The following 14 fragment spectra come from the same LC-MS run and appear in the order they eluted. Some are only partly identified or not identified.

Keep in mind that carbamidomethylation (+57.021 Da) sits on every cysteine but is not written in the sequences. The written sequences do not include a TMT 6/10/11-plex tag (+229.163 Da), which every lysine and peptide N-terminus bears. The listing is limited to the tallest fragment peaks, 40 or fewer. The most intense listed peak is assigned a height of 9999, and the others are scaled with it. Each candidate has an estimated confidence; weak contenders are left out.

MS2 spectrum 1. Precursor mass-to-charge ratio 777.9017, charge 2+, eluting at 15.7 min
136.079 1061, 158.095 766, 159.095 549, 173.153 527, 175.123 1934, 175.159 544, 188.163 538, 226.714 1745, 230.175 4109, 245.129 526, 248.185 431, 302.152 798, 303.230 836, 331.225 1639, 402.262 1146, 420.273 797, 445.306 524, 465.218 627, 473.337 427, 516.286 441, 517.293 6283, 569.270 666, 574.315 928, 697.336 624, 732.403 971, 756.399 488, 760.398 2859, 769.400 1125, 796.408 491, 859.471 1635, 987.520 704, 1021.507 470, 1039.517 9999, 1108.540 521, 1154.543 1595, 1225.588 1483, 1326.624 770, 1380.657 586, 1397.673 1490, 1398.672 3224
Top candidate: TANGWVQSYGSR
Chance of being right: 0.99
Runners-up: none in contention
Chemical formula: C65[13C]4H104N19[15N]O21
Specificity: one end was not made by the enzyme
Peak assignments:
136.079 1061 "imm Y", 158.095 766 "y1-NH3", 159.095 549 "imm W", 173.153 527 "none", 175.123 1934 "y1", 175.159 544 "none", 188.163 538 "none", 226.714 1745 "none", 230.175 4109 "intact tag", 245.129 526 "y2-NH3", 248.185 431 "none", 302.152 798 "y3-NH3", 303.230 836 "a1", 331.225 1639 "b1", 402.262 1146 "b2", 420.273 797 "none", 445.306 524 "none", 465.218 627 "y4-NH3", 473.337 427 "none", 516.286 441 "none", 517.293 6283 "none", 569.270 666 "y5", 574.315 928 "none", 697.336 624 "y6", 732.403 971 "none", 756.399 488 "none", 760.398 2859 "none", 769.400 1125 "precursor-NH3 2+", 796.408 491 "y7", 859.471 1635 "none", 987.520 704 "none", 1021.507 470 "y9-H2O", 1039.517 9999 "y9", 1108.540 521 "none", 1154.543 1595 "none", 1225.588 1483 "none", 1326.624 770 "none", 1380.657 586 "none", 1397.673 1490 "none", 1398.672 3224 "none"

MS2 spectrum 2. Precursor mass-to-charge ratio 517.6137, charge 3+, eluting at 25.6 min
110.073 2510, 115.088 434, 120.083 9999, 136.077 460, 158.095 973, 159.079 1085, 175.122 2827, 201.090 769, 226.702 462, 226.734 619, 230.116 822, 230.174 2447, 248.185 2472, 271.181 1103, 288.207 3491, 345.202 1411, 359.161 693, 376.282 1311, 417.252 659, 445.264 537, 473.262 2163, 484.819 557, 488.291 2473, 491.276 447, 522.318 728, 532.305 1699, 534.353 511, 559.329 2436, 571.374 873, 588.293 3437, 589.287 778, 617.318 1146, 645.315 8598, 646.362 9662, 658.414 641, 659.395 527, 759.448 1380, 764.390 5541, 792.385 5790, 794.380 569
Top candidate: DQN(+0.98)GFISAAELR
Chance of being right: 0.99
Runners-up: none in contention
Chemical formula: C64[13C]4H108N17[15N]O23
Peak assignments:
110.073 2510 "none", 115.088 434 "none", 120.083 9999 "imm F", 136.077 460 "none", 158.095 973 "y1-NH3", 159.079 1085 "internal-SA", 175.122 2827 "y1", 201.090 769 "internal-AE", 226.702 462 "none", 226.734 619 "none", 230.116 822 "internal-SAA", 230.174 2447 "intact tag", 248.185 2472 "none", 271.181 1103 "y2-NH3", 288.207 3491 "y2", 345.202 1411 "b1", 359.161 693 "internal-SAAE", 376.282 1311 "none", 417.252 659 "y3", 445.264 537 "a2", 473.262 2163 "b2", 484.819 557 "none", 488.291 2473 "y4", 491.276 447 "none", 522.318 728 "none", 532.305 1699 "none", 534.353 511 "none", 559.329 2436 "y5", 571.374 873 "none", 588.293 3437 "b3", 589.287 778 "b3 isotope", 617.318 1146 "a4", 645.315 8598 "b4", 646.362 9662 "y6", 658.414 641 "none", 659.395 527 "none", 759.448 1380 "y7", 764.390 5541 "a5", 792.385 5790 "b5", 794.380 569 "none"

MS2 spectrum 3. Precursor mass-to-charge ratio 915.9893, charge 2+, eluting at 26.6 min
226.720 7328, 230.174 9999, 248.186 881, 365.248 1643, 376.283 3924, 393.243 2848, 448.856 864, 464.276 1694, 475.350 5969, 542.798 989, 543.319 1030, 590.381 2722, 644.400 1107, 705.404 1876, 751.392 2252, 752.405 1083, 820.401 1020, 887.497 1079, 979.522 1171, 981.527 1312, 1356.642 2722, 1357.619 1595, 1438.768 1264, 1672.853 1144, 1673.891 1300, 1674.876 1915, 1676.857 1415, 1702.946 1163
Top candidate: YAGTEVEFN(+0.98)DVK
Chance of being right: 0.99
Runners-up: none in contention
Chemical formula: C77[13C]8H129N15[15N]2O27
Source protein: 20 kDa chaperonin, chloroplastic (CPN20, O65282)
Peak assignments:
226.720 7328 "none", 230.174 9999 "intact tag", 248.186 881 "none", 365.248 1643 "a1", 376.283 3924 "y1", 393.243 2848 "b1", 448.856 864 "none", 464.276 1694 "b2", 475.350 5969 "y2", 542.798 989 "none", 543.319 1030 "none", 590.381 2722 "y3", 644.400 1107 "none", 705.404 1876 "y4", 751.392 2252 "b5", 752.405 1083 "b5 isotope", 820.401 1020 "none", 887.497 1079 "none", 979.522 1171 "b7", 981.527 1312 "y6", 1356.642 2722 "b10", 1357.619 1595 "none", 1438.768 1264 "y11", 1672.853 1144 "none", 1673.891 1300 "none", 1674.876 1915 "none", 1676.857 1415 "none", 1702.946 1163 "none"

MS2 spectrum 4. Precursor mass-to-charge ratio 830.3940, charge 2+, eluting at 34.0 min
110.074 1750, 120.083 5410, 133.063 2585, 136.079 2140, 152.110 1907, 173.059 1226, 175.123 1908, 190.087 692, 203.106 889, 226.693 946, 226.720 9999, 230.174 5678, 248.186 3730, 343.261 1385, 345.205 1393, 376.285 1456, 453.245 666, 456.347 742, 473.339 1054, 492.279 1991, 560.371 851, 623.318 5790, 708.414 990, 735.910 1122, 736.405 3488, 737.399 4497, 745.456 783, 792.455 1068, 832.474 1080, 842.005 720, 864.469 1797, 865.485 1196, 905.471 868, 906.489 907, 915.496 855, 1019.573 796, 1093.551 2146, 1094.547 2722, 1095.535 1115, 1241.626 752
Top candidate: DFMIQGGDFTEGN
Chance of being right: 0.99
Runners-up: none in contention
Chemical formula: C69[13C]4H107N16[15N]O25S
Specificity: one end was not made by the enzyme
Peak assignments:
110.074 1750 "none", 120.083 5410 "imm F", 133.063 2585 "y1", 136.079 2140 "none", 152.110 1907 "none", 173.059 1226 "y2-NH3", 175.123 1908 "none", 190.087 692 "y2", 203.106 889 "none", 226.693 946 "none", 226.720 9999 "none", 230.174 5678 "intact tag", 248.186 3730 "none", 343.261 1385 "none", 345.205 1393 "b1", 376.285 1456 "none", 453.245 666 "none", 456.347 742 "none", 473.339 1054 "none", 492.279 1991 "b2", 560.371 851 "none", 623.318 5790 "b3", 708.414 990 "a4", 735.910 1122 "none", 736.405 3488 "b4", 737.399 4497 "none", 745.456 783 "none", 792.455 1068 "none", 832.474 1080 "none", 842.005 720 "none", 864.469 1797 "b5", 865.485 1196 "b5 isotope", 905.471 868 "none", 906.489 907 "none", 915.496 855 "none", 1019.573 796 "none", 1093.551 2146 "b8", 1094.547 2722 "b8 isotope", 1095.535 1115 "b8 2nd isotope", 1241.626 752 "none"

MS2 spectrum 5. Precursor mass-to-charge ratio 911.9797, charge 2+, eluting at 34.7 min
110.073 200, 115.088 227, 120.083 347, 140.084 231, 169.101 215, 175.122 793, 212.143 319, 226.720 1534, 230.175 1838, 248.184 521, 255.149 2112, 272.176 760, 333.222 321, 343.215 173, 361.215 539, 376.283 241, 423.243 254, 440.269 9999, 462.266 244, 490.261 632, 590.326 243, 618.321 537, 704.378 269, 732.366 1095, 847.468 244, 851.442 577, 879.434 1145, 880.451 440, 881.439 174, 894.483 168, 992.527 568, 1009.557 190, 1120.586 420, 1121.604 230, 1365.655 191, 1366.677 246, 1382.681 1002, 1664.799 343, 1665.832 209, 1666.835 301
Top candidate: MEQNFLQFDPAPR as its M+1 isotope
Chance of being right: 0.99
Runners-up: none in contention
Chemical formula: C79[13C]4H125N20[15N]O23S
Peak assignments:
110.073 200 "none", 115.088 227 "none", 120.083 347 "imm F", 140.084 231 "none", 169.101 215 "internal-PA", 175.122 793 "y1", 212.143 319 "none", 226.720 1534 "none", 230.175 1838 "intact tag", 248.184 521 "none", 255.149 2112 "y2-NH3", 272.176 760 "y2", 333.222 321 "a1", 343.215 173 "y3", 361.215 539 "b1", 376.283 241 "none", 423.243 254 "y4-NH3", 440.269 9999 "y4", 462.266 244 "a2", 490.261 632 "b2", 590.326 243 "a3", 618.321 537 "b3", 704.378 269 "a4", 732.366 1095 "b4", 847.468 244 "none", 851.442 577 "a5", 879.434 1145 "b5", 880.451 440 "b5 isotope", 881.439 174 "b5 2nd isotope", 894.483 168 "none", 992.527 568 "b6", 1009.557 190 "none", 1120.586 420 "b7", 1121.604 230 "b7 isotope", 1365.655 191 "b9-NH3", 1366.677 246 "b9-NH3 isotope", 1382.681 1002 "b9", 1664.799 343 "none", 1665.832 209 "none", 1666.835 301 "none"

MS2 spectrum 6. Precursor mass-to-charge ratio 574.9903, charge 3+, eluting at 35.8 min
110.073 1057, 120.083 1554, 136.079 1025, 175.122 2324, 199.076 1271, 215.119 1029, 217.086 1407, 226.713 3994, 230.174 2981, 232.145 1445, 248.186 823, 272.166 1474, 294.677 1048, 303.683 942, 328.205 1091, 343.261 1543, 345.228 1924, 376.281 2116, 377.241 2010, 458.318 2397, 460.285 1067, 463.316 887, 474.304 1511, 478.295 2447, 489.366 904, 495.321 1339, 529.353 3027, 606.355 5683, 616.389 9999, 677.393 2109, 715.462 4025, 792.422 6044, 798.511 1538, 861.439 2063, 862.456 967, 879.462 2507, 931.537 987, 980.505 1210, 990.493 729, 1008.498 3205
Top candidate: FTQAN(+0.98)SEVSALLGR
Chance of being right: 0.99
Runners-up: none in contention
Chemical formula: C72[13C]4H124N19[15N]O25
Peak assignments:
110.073 1057 "none", 120.083 1554 "imm F", 136.079 1025 "none", 175.122 2324 "y1", 199.076 1271 "internal-SE-H2O", 215.119 1029 "y2-NH3", 217.086 1407 "internal-SE", 226.713 3994 "none", 230.174 2981 "intact tag", 232.145 1445 "y2", 248.186 823 "none", 272.166 1474 "internal-SAL", 294.677 1048 "none", 303.683 942 "none", 328.205 1091 "y3-NH3", 343.261 1543 "none", 345.228 1924 "y3", 376.281 2116 "none", 377.241 2010 "b1", 458.318 2397 "y4", 460.285 1067 "b2-H2O", 463.316 887 "none", 474.304 1511 "none", 478.295 2447 "b2", 489.366 904 "none", 495.321 1339 "none", 529.353 3027 "y5", 606.355 5683 "b3", 616.389 9999 "y6", 677.393 2109 "b4", 715.462 4025 "y7", 792.422 6044 "b5", 798.511 1538 "none", 861.439 2063 "b6-H2O", 862.456 967 "b6-H2O isotope", 879.462 2507 "b6", 931.537 987 "y9", 980.505 1210 "a7", 990.493 729 "b7-H2O", 1008.498 3205 "b7"

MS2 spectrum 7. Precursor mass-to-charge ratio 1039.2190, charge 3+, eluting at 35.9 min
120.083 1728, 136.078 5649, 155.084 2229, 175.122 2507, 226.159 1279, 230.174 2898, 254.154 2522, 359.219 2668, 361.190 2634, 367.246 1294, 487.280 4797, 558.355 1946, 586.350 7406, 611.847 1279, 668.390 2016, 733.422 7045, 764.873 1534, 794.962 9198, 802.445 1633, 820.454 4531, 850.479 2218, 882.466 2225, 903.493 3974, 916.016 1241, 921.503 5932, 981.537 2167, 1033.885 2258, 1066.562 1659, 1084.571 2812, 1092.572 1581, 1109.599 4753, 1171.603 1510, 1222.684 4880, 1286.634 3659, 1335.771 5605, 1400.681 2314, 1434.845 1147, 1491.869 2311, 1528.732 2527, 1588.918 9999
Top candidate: EQVFSTYSDNQPGVLIQVYEGERAR as its M+1 isotope
Chance of being right: 0.95
Runners-up: none in contention
Chemical formula: C134[13C]4H213N36[15N]O45
Peak assignments:
120.083 1728 "imm F", 136.078 5649 "imm Y", 155.084 2229 "internal-PG", 175.122 2507 "y1", 226.159 1279 "none", 230.174 2898 "intact tag", 254.154 2522 "internal-PGV", 359.219 2668 "b1", 361.190 2634 "none", 367.246 1294 "internal-PGVL", 487.280 4797 "b2", 558.355 1946 "a3", 586.350 7406 "b3", 611.847 1279 "none", 668.390 2016 "none", 733.422 7045 "b4", 764.873 1534 "none", 794.962 9198 "none", 802.445 1633 "b5-H2O", 820.454 4531 "b5", 850.479 2218 "none", 882.466 2225 "none", 903.493 3974 "b6-H2O", 916.016 1241 "none", 921.503 5932 "b6", 981.537 2167 "none", 1033.885 2258 "none", 1066.562 1659 "b7-H2O", 1084.571 2812 "b7", 1092.572 1581 "none", 1109.599 4753 "none", 1171.603 1510 "b8", 1222.684 4880 "none", 1286.634 3659 "b9", 1335.771 5605 "none", 1400.681 2314 "b10", 1434.845 1147 "none", 1491.869 2311 "none", 1528.732 2527 "b11", 1588.918 9999 "none"

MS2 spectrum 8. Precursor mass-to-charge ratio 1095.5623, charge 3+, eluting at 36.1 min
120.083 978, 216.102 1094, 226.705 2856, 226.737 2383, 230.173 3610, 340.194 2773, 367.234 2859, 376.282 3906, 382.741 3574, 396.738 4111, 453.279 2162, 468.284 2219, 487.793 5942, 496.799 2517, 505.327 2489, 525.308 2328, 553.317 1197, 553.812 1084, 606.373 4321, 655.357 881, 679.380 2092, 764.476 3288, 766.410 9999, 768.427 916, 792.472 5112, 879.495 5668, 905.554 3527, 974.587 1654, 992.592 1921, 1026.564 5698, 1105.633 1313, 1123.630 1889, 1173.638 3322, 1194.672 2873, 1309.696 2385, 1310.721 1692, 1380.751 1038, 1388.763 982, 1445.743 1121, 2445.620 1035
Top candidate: HTGPGILSMAN(+0.98)AGANTNGSQFFICTEK as its M+2 isotope
Chance of being right: 0.85
Runners-up: none in contention
Chemical formula: C136[13C]8H226N36[15N]2O45S2
Source protein: Peptidyl-prolyl cis-trans isomerase CYP19-1 (CYP19-1, Q38900)
Peak assignments:
120.083 978 "imm F", 216.102 1094 "internal-NT", 226.705 2856 "none", 226.737 2383 "none", 230.173 3610 "intact tag", 340.194 2773 "b5 2+", 367.234 2859 "b1", 376.282 3906 "y1", 382.741 3574 "none", 396.738 4111 "b6 2+", 453.279 2162 "b7 2+", 468.284 2219 "b2", 487.793 5942 "b8-H2O 2+", 496.799 2517 "b8 2+", 505.327 2489 "y2", 525.308 2328 "b3", 553.317 1197 "b9-H2O 2+", 553.812 1084 "b9-H2O 2+ isotope", 606.373 4321 "y3", 655.357 881 "b11 2+", 679.380 2092 "b5", 764.476 3288 "a6", 766.410 9999 "y4", 768.427 916 "none", 792.472 5112 "b6", 879.495 5668 "y5", 905.554 3527 "b7", 974.587 1654 "b8-H2O", 992.592 1921 "b8", 1026.564 5698 "y6", 1105.633 1313 "b9-H2O", 1123.630 1889 "b9", 1173.638 3322 "y7", 1194.672 2873 "b10", 1309.696 2385 "b11", 1310.721 1692 "b11 isotope", 1380.751 1038 "b12", 1388.763 982 "none", 1445.743 1121 "y10", 2445.620 1035 "none"

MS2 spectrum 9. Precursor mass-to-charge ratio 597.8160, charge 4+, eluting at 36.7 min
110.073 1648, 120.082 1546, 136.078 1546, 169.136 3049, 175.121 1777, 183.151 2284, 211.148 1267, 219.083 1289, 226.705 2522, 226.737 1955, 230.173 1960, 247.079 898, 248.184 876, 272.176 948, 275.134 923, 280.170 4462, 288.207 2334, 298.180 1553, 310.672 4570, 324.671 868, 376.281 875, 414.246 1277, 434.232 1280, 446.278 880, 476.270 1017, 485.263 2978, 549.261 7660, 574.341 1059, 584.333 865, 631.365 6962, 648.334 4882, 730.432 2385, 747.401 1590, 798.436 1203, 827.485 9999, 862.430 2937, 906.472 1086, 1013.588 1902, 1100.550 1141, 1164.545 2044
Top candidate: GM(+15.99)DVVDMGN(+0.98)PLSVPVGGATLGR
Chance of being right: 0.45
Runners-up: GM(+15.99)DVVDMGNPLSVPVGGATLGR as its M+1 isotope 0.40
Source protein: ATP synthase subunit beta, chloroplastic (atpB, P19366)
Peak assignments (first sequence):
110.073 1648 "none", 120.082 1546 "none", 136.078 1546 "none", 169.136 3049 "none", 175.121 1777 "y1", 183.151 2284 "internal-PL-CO", 211.148 1267 "internal-PL", 219.083 1289 "internal-DM-CO", 226.705 2522 "none", 226.737 1955 "none", 230.173 1960 "intact tag", 247.079 898 "internal-DM", 248.184 876 "none", 272.176 948 "none", 275.134 923 "none", 280.170 4462 "internal-PLS-H2O", 288.207 2334 "none", 298.180 1553 "internal-PLS", 310.672 4570 "none", 324.671 868 "none", 376.281 875 "none", 414.246 1277 "y9 2+", 434.232 1280 "b2", 446.278 880 "y4", 476.270 1017 "none", 485.263 2978 "b3-CH4SO", 549.261 7660 "b3", 574.341 1059 "y6", 584.333 865 "b4-CH4SO", 631.365 6962 "y7", 648.334 4882 "b4", 730.432 2385 "y8", 747.401 1590 "b5", 798.436 1203 "b6-CH4SO", 827.485 9999 "y9", 862.430 2937 "b6", 906.472 1086 "none", 1013.588 1902 "y11", 1100.550 1141 "none", 1164.545 2044 "none"

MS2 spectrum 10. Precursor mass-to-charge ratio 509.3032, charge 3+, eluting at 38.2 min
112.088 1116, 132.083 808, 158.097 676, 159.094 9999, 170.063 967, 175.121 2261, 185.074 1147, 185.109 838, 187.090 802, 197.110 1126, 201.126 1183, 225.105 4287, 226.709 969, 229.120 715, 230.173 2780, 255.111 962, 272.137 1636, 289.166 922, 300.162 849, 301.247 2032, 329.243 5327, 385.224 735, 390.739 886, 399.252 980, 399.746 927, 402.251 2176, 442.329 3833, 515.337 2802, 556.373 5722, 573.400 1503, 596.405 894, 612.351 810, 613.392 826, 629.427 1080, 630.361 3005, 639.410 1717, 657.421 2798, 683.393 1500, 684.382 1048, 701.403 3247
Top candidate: VINT(-18.01)WADIINR
Chance of being right: 0.55
Runners-up: VINTWAD(-18.01)IINR 0.15
Peak assignments (first sequence):
112.088 1116 "imm R-NH3", 132.083 808 "none", 158.097 676 "y1-NH3", 159.094 9999 "imm W", 170.063 967 "none", 175.121 2261 "y1", 185.074 1147 "none", 185.109 838 "none", 187.090 802 "none", 197.110 1126 "none", 201.126 1183 "internal-DI-CO", 225.105 4287 "none", 226.709 969 "none", 229.120 715 "internal-DI", 230.173 2780 "intact tag", 255.111 962 "none", 272.137 1636 "y2-NH3", 289.166 922 "y2", 300.162 849 "internal-ADI", 301.247 2032 "a1", 329.243 5327 "b1", 385.224 735 "y3-NH3", 390.739 886 "none", 399.252 980 "none", 399.746 927 "none", 402.251 2176 "y3", 442.329 3833 "b2", 515.337 2802 "y4", 556.373 5722 "b3", 573.400 1503 "none", 596.405 894 "none", 612.351 810 "y5-H2O", 613.392 826 "none", 629.427 1080 "none", 630.361 3005 "y5", 639.410 1717 "b4", 657.421 2798 "none", 683.393 1500 "y6-H2O", 684.382 1048 "y6-NH3", 701.403 3247 "y6"

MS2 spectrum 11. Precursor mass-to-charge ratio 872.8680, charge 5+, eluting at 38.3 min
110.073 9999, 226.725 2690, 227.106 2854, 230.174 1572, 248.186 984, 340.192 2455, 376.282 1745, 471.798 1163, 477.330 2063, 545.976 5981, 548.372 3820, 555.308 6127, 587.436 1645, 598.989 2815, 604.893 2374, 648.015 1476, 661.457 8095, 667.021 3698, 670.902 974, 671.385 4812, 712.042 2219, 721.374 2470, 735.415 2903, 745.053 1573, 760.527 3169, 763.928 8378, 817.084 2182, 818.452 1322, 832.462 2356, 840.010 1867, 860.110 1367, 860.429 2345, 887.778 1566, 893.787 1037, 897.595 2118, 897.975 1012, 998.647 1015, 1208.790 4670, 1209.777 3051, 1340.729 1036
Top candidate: KPEEVGAGDQGHMFGYATDETPELMPLTHVLATK as its M+3 isotope
Chance of being right: 0.90
Runners-up: KPEDIGAGDQGHMFGYATDETPELMPLTHVLATK as its M+3 isotope 0.10
Chemical formula: C185[13C]12H309N44[15N]3O59S2
Source protein: S-adenosylmethionine synthase 4 (METK4, Q9LUT2)
Peak assignments (first sequence):
110.073 9999 "imm H", 226.725 2690 "none", 227.106 2854 "internal-PE", 230.174 1572 "intact tag", 248.186 984 "none", 340.192 2455 "internal-PEL", 376.282 1745 "y1", 471.798 1163 "b4 2+", 477.330 2063 "y2", 545.976 5981 "none", 548.372 3820 "y3", 555.308 6127 "b12 3+", 587.436 1645 "b1", 598.989 2815 "b13 3+", 604.893 2374 "y9 2+", 648.015 1476 "b14 3+", 661.457 8095 "y4", 667.021 3698 "b15 3+", 670.902 974 "none", 671.385 4812 "b9 2+", 712.042 2219 "none", 721.374 2470 "b16 3+", 735.415 2903 "b10 2+", 745.053 1573 "b17 3+", 760.527 3169 "y5", 763.928 8378 "b11 2+", 817.084 2182 "b19 3+", 818.452 1322 "none", 832.462 2356 "b12 2+", 840.010 1867 "y13 2+", 860.110 1367 "b20 3+", 860.429 2345 "none", 887.778 1566 "none", 893.787 1037 "b21 3+", 897.595 2118 "y6", 897.975 1012 "b13 2+", 998.647 1015 "y7", 1208.790 4670 "y9", 1209.777 3051 "y9 isotope", 1340.729 1036 "none"

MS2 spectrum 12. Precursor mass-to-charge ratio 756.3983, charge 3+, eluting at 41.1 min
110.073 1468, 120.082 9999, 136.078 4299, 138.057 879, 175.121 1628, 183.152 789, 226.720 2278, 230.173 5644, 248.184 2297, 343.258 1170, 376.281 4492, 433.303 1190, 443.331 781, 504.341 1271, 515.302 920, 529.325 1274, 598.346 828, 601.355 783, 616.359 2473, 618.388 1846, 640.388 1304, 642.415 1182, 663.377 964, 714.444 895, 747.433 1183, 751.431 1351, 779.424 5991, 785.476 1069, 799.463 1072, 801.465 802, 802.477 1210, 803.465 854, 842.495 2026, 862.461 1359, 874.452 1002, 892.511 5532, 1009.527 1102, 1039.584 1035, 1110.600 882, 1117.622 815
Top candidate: GVETYLFAM(+15.99)FDENQK as its M+1 isotope
Chance of being right: 0.99
Runners-up: none in contention
Chemical formula: C97[13C]8H158N20[15N]2O31S
Peak assignments:
110.073 1468 "none", 120.082 9999 "imm F", 136.078 4299 "imm Y", 138.057 879 "none", 175.121 1628 "none", 183.152 789 "none", 226.720 2278 "none", 230.173 5644 "intact tag", 248.184 2297 "none", 343.258 1170 "none", 376.281 4492 "y1", 433.303 1190 "none", 443.331 781 "none", 504.341 1271 "y2", 515.302 920 "none", 529.325 1274 "none", 598.346 828 "b4-H2O", 601.355 783 "y3-NH3", 616.359 2473 "b4", 618.388 1846 "y3", 640.388 1304 "none", 642.415 1182 "none", 663.377 964 "none", 714.444 895 "none", 747.433 1183 "y4", 751.431 1351 "a5", 779.424 5991 "b5", 785.476 1069 "none", 799.463 1072 "none", 801.465 802 "none", 802.477 1210 "none", 803.465 854 "none", 842.495 2026 "none", 862.461 1359 "y5", 874.452 1002 "none", 892.511 5532 "b6", 1009.527 1102 "y6", 1039.584 1035 "b7", 1110.600 882 "none", 1117.622 815 "none"

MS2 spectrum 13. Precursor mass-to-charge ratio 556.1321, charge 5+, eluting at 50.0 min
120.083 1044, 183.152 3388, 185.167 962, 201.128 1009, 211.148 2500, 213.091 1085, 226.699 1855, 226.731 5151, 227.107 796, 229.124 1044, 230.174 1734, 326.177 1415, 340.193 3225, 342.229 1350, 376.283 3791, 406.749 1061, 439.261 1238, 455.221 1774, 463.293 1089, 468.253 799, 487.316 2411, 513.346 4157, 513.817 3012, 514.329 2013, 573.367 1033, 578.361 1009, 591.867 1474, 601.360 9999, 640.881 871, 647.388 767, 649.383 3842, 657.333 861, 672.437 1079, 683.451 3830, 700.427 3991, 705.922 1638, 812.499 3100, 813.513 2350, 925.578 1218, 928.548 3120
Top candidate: SLGNVIDPLEVIN(+0.98)GVTLEGLHK
Chance of being right: 0.90
Runners-up: none in contention
Chemical formula: C119[13C]8H212N28[15N]2O38
Peak assignments:
120.083 1044 "none", 183.152 3388 "internal-PL-CO", 185.167 962 "none", 201.128 1009 "internal-VT", 211.148 2500 "internal-PL", 213.091 1085 "internal-DP", 226.699 1855 "none", 226.731 5151 "none", 227.107 796 "none", 229.124 1044 "internal-ID", 230.174 1734 "intact tag", 326.177 1415 "internal-IDP", 340.193 3225 "internal-PLE", 342.229 1350 "y4 2+", 376.283 3791 "y1", 406.749 1061 "y5 2+", 439.261 1238 "internal-IDPL", 455.221 1774 "internal-DPLE", 463.293 1089 "y6 2+", 468.253 799 "none", 487.316 2411 "b3", 513.346 4157 "y2", 513.817 3012 "y7 2+", 514.329 2013 "none", 573.367 1033 "a4", 578.361 1009 "none", 591.867 1474 "y9 2+", 601.360 9999 "b4", 640.881 871 "y10-NH3 2+", 647.388 767 "none", 649.383 3842 "y10 2+", 657.333 861 "none", 672.437 1079 "a5", 683.451 3830 "y4", 700.427 3991 "b5", 705.922 1638 "y11 2+", 812.499 3100 "y5", 813.513 2350 "b6", 925.578 1218 "y6", 928.548 3120 "b7"

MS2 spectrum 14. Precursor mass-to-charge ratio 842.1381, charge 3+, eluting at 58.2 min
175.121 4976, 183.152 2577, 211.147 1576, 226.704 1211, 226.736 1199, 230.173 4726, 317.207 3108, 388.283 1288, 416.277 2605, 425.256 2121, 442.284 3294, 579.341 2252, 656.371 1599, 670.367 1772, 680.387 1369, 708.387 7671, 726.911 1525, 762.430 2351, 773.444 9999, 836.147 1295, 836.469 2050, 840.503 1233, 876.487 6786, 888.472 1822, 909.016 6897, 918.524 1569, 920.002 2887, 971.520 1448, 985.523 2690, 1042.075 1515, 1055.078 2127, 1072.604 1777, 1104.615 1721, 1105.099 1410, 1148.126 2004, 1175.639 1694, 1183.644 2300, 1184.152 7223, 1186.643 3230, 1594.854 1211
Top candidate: unassigned

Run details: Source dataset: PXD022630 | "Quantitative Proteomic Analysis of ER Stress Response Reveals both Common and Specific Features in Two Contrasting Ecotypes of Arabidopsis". Sample species: Arabidopsis thaliana. Experimental condition: material: whole seedlings. The digestion used trypsin. MS instrument: Q Exactive | fragmentation: HCD.